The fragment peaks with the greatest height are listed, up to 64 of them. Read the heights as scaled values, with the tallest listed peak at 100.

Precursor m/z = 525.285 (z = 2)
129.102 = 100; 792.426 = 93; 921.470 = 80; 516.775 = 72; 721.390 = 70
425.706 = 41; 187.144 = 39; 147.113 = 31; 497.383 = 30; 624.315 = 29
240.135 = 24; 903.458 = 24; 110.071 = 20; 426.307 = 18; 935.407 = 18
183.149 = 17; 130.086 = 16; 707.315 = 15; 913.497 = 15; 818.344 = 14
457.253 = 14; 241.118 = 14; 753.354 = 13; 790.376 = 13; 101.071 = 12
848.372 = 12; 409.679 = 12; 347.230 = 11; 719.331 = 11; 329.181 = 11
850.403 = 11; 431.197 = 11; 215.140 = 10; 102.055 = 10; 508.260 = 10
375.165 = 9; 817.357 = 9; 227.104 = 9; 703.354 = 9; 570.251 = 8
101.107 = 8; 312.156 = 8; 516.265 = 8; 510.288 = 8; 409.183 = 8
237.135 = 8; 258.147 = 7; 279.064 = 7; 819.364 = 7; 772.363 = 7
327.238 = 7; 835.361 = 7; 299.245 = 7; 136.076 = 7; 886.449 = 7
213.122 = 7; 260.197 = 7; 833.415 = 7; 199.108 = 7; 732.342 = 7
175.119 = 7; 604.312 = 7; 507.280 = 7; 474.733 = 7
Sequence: KEAPNYSLK - very high, 99%
Modifications: none
Calculated monoisotopic mass: 1048.5553 Da
Matched intensity: 54%
Termini: one end was not made by the enzyme
Peak labels: y1 (147.113) | y2 (260.197) | y3 (347.230) | y4 (510.288) | y6 (721.390) | y7 (792.426) | y8 (921.470) | b2 (258.147) | b3 (329.181) | b7 (790.376) | b8 (903.458) | y1-H2O (129.102) | y1-NH3 (130.086) | b2-H2O (240.135) | b2-NH3 (241.118) | b3-NH3 (312.156) | b7-H2O (772.363) | a1 (101.107) | prec-NH3^2 (516.775) | internal-PNY (375.165) | Imm-E (102.055) | Imm-Y (136.076)

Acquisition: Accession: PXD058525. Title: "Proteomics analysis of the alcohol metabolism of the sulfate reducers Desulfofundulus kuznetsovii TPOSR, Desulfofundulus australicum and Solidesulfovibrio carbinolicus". Recorded for this sample: organism: Desulfofundulus kuznetsovii; strain: TPOSR; material: cells; genotype: wild type; treatment: electron donor: butanol; dose: 5 mM; medium: sulfate basal medium with cobalt and vitamin B12; time: mid-exponential phase; setting: 55 °C. The proteins had been digested by trypsin. The spectra come from Orbitrap Exploris 480, and fragmentation was by HCD.